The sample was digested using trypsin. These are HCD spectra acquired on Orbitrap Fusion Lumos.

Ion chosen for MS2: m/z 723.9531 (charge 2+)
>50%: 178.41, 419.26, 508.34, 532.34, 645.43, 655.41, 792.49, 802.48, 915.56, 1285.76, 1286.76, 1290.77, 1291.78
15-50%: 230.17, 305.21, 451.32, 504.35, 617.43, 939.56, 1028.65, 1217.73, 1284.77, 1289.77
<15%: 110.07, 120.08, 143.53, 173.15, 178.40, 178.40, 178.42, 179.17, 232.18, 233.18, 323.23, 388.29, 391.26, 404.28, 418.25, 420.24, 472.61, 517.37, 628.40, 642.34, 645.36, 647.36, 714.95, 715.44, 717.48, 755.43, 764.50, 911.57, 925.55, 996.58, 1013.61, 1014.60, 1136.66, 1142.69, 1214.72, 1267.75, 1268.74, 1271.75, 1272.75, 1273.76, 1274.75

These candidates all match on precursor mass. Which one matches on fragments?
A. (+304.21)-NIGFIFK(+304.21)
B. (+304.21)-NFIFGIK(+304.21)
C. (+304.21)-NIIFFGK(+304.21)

C = (+304.21)-NIIFFGK(+304.21).

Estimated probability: 0.99
Ion assignments: y1 (451.32) | y2 (508.34) | y3 (655.41) | y4 (802.48) | y5 (915.56) | y6 (1028.65) | b1 (419.26) | b2 (532.34) | b3 (645.43) | b4 (792.49) | b5 (939.56) | b6 (996.58) | b3-17 (628.40) | a1 (391.26) | a2 (504.35) | a3 (617.43) | a4 (764.50) | a5 (911.57) | precursor-18^2+ (714.95) | precursor-17^2+ (715.44) | imm F (120.08) | tag ion (305.21)